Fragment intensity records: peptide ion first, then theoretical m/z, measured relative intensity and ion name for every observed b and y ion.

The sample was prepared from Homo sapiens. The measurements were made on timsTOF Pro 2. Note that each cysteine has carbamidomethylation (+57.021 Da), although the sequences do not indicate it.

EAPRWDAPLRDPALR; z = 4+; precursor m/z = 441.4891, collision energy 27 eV
(288.203 : 14) "y2"
(359.240 : 10) "y3"
(420.756 : 28) "y7++"
(456.293 : 100) "y4"
(469.283 : 33) "y8++"
(504.801 : 18) "y9++"
(562.315 : 20) "y10++"
(571.320 : 10) "y5"
(640.320 : 11) "b5"
(654.328 : 12) "b11++"
(655.354 : 15) "y11++"
(738.373 : 9) "b13++"
(755.347 : 11) "b6"

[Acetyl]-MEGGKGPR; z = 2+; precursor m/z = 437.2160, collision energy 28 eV
(329.193 : 100) "y3"
(457.288 : 30) "y4"
(514.310 : 21) "y5"
(571.331 : 30) "y6"
(700.374 : 32) "y7"

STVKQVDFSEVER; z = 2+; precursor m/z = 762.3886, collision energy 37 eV
(416.250 : 36) "b4"
(544.309 : 43) "b5"
(619.305 : 100) "y5"
(766.373 : 50) "y6"
(881.400 : 45) "y7"
(980.468 : 44) "y8"
(1108.527 : 93) "y9"
(1121.547 : 63) "b10"
(1236.622 : 9) "y10"

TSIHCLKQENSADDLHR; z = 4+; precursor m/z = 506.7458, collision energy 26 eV
(312.178 : 26) "y2"
(363.680 : 41) "y6++"
(407.196 : 26) "y7++"
(420.723 : 41) "b7++"
(425.262 : 49) "y3"
(439.230 : 51) "b4"
(484.753 : 35) "b8++"
(528.739 : 46) "y9++"
(540.289 : 100) "y4"
(549.274 : 20) "b9++"
(599.261 : 33) "b5"
(606.296 : 26) "b10++"
(655.316 : 74) "y5"
(656.816 : 22) "y11++"
(685.330 : 35) "b12++"
(712.345 : 20) "b6"
(726.353 : 34) "y6"
(742.844 : 27) "b13++"
(793.373 : 18) "y13++"
(800.357 : 40) "b14++"
(813.385 : 47) "y7"
(927.428 : 9) "y8"
(968.498 : 8) "b8"
(1056.470 : 17) "y9"
(1184.529 : 21) "y10"

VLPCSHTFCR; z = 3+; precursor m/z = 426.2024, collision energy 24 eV
(335.150 : 41) "y2"
(360.666 : 55) "y5++"
(404.182 : 61) "y6++"
(482.218 : 46) "y3"
(484.197 : 71) "y7++"
(532.724 : 82) "y8++"
(583.266 : 43) "y4"
(720.325 : 33) "y5"
(807.357 : 34) "y6"
(967.387 : 100) "y7"
(1064.440 : 16) "y8"

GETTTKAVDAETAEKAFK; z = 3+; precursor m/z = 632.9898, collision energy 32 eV
(288.119 : 19) "b3"
(294.181 : 11) "y2"
(311.682 : 5) "y5++"
(345.177 : 9) "b7++"
(347.200 : 25) "y6++"
(365.218 : 33) "y3"
(389.167 : 5) "b4"
(394.711 : 8) "b8++"
(397.724 : 31) "y7++"
(452.225 : 10) "b9++"
(462.245 : 21) "y8++"
(487.743 : 18) "b10++"
(490.214 : 11) "b5"
(493.313 : 40) "y4"
(497.764 : 14) "y9++"
(552.264 : 16) "b11++"
(555.277 : 33) "y10++"
(602.788 : 12) "b12++"
(604.812 : 9) "y11++"
(618.309 : 13) "b6"
(622.356 : 75) "y5"
(638.307 : 8) "b13++"
(640.330 : 21) "y12++"
(689.346 : 59) "b7"
(693.393 : 80) "y6"
(702.828 : 4) "b14++"
(704.378 : 51) "y13++"
(754.901 : 50) "y14++"
(766.876 : 5) "b15++"
(788.415 : 56) "b8"
(794.441 : 100) "y7"
(802.394 : 15) "b16++"
(805.425 : 44) "y15++"
(855.949 : 83) "y16++"
(875.928 : 12) "b17++"
(903.442 : 53) "b9"
(920.470 : 2) "y17++"
(923.483 : 36) "y8"
(974.479 : 44) "b10"
(994.520 : 40) "y9"
(1103.521 : 17) "b11"
(1109.547 : 31) "y10"
(1204.569 : 4) "b12"
(1208.616 : 9) "y11"
(1275.606 : 2) "b13"
(1279.653 : 23) "y12"
(1404.649 : 7) "b14"
(1407.748 : 6) "y13"
(1508.796 : 4) "y14"
(1532.744 : 3) "b15"

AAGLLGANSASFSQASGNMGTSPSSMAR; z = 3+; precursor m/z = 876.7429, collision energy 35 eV
(313.187 : 68) "b4"
(377.197 : 31) "y3"
(426.271 : 42) "b5"
(464.229 : 61) "y4"
(512.731 : 68) "y10++"
(551.261 : 42) "y5"
(554.330 : 50) "b7"
(598.263 : 38) "y12++"
(641.779 : 63) "y13++"
(648.313 : 73) "y6"
(668.373 : 48) "b8"
(677.298 : 55) "y14++"
(735.345 : 100) "y7"
(741.327 : 46) "y15++"
(755.405 : 53) "b9"
(784.843 : 35) "y16++"
(826.442 : 53) "b10"
(836.393 : 99) "y8"
(858.377 : 16) "y17++"
(893.415 : 81) "y9"
(901.893 : 15) "y18++"
(913.474 : 39) "b11"
(937.412 : 42) "y19++"
(1024.455 : 28) "y10"
(1060.542 : 24) "b12"
(1073.468 : 50) "y22++"
(1101.979 : 36) "y23++"
(1138.498 : 6) "y11"
(1147.574 : 30) "b13"
(1195.519 : 14) "y12"
(1215.063 : 20) "y25++"
(1275.633 : 31) "b14"
(1282.551 : 31) "y13"
(1353.589 : 19) "y14"

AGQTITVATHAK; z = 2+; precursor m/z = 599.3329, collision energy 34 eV
(257.124 : 26) "b3"
(355.209 : 60) "y3"
(358.172 : 12) "b4"
(456.257 : 42) "y4"
(471.256 : 61) "b5"
(527.294 : 30) "y5"
(626.362 : 40) "y6"
(727.410 : 100) "y7"
(840.494 : 39) "y8"
(941.541 : 30) "y9"
(980.516 : 23) "b10"
(1051.553 : 8) "b11"

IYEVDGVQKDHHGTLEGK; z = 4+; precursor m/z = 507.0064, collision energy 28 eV
(333.177 : 56) "y3"
(371.198 : 58) "y7++"
(446.261 : 69) "y4"
(497.241 : 18) "y9++"
(547.309 : 53) "y5"
(561.289 : 80) "y10++"
(574.285 : 23) "b10++"
(604.330 : 57) "y6"
(625.318 : 100) "y11++"
(642.815 : 49) "b11++"
(674.852 : 50) "y12++"
(703.363 : 70) "y13++"
(711.344 : 60) "b12++"
(741.389 : 26) "y7"
(760.876 : 69) "y14++"
(776.383 : 55) "b7"
(790.379 : 38) "b14++"
(810.410 : 95) "y15++"
(878.448 : 64) "y8"
(904.441 : 24) "b8"
(993.475 : 20) "y9"
(1121.570 : 32) "y10"
(1249.628 : 42) "y11"
(1520.745 : 35) "y14"

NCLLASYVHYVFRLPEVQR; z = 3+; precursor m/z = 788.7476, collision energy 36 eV
(275.081 : 29) "b2"
(388.165 : 47) "b3"
(402.246 : 12) "y3"
(501.249 : 19) "b4"
(531.289 : 22) "y4"
(572.286 : 17) "b5"
(572.335 : 14) "y9++"
(628.341 : 19) "y5"
(653.867 : 21) "y10++"
(659.318 : 13) "b6"
(722.396 : 37) "y11++"
(771.931 : 28) "y12++"
(812.409 : 2) "b13++"
(853.462 : 27) "y13++"
(896.978 : 43) "y14++"
(897.526 : 23) "y7"
(921.450 : 12) "b8"
(932.497 : 58) "y15++"
(981.998 : 8) "b16++"
(989.039 : 100) "y16++"
(1044.595 : 9) "y8"
(1045.581 : 79) "y17++"
(1095.562 : 11) "b18++"
(1125.596 : 12) "y18++"
(1221.572 : 13) "b10"

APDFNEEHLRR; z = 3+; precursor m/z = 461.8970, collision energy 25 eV
(291.185 : 12) "y4++"
(331.220 : 10) "y2"
(355.706 : 9) "y5++"
(420.228 : 13) "y6++"
(477.249 : 15) "y7++"
(550.783 : 47) "y8++"
(581.363 : 16) "y4"
(608.297 : 100) "y9++"
(656.823 : 27) "y10++"
(839.448 : 7) "y6"
(953.491 : 14) "y7"

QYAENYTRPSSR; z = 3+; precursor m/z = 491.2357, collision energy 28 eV
(223.622 : 19) "y4++"
(262.151 : 8) "y2"
(292.129 : 7) "b2"
(301.672 : 14) "y5++"
(349.183 : 21) "y3"
(352.196 : 12) "y6++"
(433.728 : 25) "y7++"
(446.236 : 36) "y4"
(490.749 : 54) "y8++"
(555.270 : 52) "y9++"
(562.262 : 8) "b9++"
(590.789 : 100) "y10++"
(602.337 : 1) "y5"
(649.294 : 7) "b11++"
(672.321 : 27) "y11++"
(703.385 : 10) "y6"
(980.491 : 5) "y8"
(1109.533 : 5) "y9"
(1123.517 : 3) "b9"

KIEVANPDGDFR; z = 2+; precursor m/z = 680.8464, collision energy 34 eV
(322.187 : 60) "y2"
(371.229 : 51) "b3"
(494.236 : 17) "y4"
(706.315 : 54) "y6"
(820.358 : 60) "y7"
(867.457 : 71) "b8"
(891.396 : 100) "y8"
(1119.506 : 18) "y10"

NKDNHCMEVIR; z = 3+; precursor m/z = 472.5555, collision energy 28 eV
(387.271 : 66) "y3"
(472.726 : 72) "y7++"
(516.314 : 85) "y4"
(529.747 : 40) "y8++"
(587.261 : 57) "y9++"
(647.354 : 100) "y5"
(651.308 : 48) "y10++"
(807.385 : 38) "y6"
(944.444 : 19) "y7"
(1029.388 : 44) "b8"
(1058.487 : 29) "y8"
(1173.514 : 29) "y9"